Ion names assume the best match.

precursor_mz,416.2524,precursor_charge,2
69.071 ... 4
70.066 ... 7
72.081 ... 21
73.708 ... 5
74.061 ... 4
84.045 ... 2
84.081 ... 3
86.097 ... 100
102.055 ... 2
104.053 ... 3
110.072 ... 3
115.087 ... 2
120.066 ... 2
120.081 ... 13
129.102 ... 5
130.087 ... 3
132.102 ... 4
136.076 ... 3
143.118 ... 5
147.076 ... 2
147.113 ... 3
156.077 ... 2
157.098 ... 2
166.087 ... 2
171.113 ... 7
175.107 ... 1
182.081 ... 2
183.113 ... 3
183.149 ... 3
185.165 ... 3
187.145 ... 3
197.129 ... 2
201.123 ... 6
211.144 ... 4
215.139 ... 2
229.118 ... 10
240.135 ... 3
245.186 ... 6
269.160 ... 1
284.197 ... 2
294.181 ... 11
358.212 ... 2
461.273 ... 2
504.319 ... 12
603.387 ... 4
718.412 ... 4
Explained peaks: y1 (147.113), y2 (294.181), y4 (504.319), y5 (603.387), y6 (718.412), b2 (229.118), y1-H2O (129.102), y1-NH3 (130.087), a2 (201.123), int PI-CO (183.149), int VP (197.129), int PI (211.144), int PIF (358.212), immonium P (70.066), immonium V (72.081), immonium K-NH3 (84.081), immonium L/I (86.097), immonium F (120.081)
Candidate: IDVPIFK
Confidence: firm, 98%
Modified residues: none
Monoisotopic mass: 830.4902 Da
Share of listed intensity explained: 73%
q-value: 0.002
Protein: K Homology domain-containing protein (NEMVEDRAFT_v1g211503, A7SFJ6)
Precursor neutral mass: 830.490 Da
Termini: one end was not made by the enzyme
Order not shown by the fragments: P4-I5

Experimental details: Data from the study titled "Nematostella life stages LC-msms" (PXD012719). The sample was sourced from Nematostella vectensis. Digestion of the proteins employed trypsin. Source instrument: Q Exactive. The software merged each recognised isotope cluster into one peak at charge 1.